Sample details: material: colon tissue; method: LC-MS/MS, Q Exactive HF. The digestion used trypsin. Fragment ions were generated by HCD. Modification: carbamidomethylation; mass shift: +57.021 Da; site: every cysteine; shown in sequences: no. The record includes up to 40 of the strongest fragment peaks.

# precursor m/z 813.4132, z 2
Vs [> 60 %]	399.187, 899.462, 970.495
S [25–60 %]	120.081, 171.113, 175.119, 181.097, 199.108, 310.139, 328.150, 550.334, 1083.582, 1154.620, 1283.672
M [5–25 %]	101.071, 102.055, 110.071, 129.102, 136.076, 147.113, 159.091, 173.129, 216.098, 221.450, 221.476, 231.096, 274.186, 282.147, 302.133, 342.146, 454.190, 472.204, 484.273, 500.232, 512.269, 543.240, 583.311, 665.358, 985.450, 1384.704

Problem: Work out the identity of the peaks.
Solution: imm E at 102.055, imm F at 120.081, imm Y at 136.076, internal-PT-28 at 171.113, y1 at 175.119, internal-PT-18 at 181.097, internal-PT at 199.108, internal-TE at 231.096, y2 at 274.186, internal-TEA at 302.133, internal-PTE-18 at 310.139, internal-PTE at 328.150, internal-PTEA at 399.187, b4-18 at 454.190, b4 at 472.204, internal-PTEAL at 512.269, b5 at 543.240, y4 at 550.334, internal-PTEALA at 583.311, y5 at 665.358, y7 at 899.462, y8 at 970.495, y9 at 1083.582, y10 at 1154.620, y11 at 1283.672, y12 at 1384.704

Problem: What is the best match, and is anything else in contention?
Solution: [+43.0058]-TPTEALASFDYIVR
Reliability: 99%

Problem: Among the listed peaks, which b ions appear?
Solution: b4 and b5.

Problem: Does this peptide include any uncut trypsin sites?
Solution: Missed cleavages: none.

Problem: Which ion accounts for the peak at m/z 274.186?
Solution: For m/z 274.186, the assignment is y2: the last 2 residues (VR), charge 1+.

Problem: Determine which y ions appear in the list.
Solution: y1, y2, y4, y5, y7, y8, y9, y10, y11 and y12.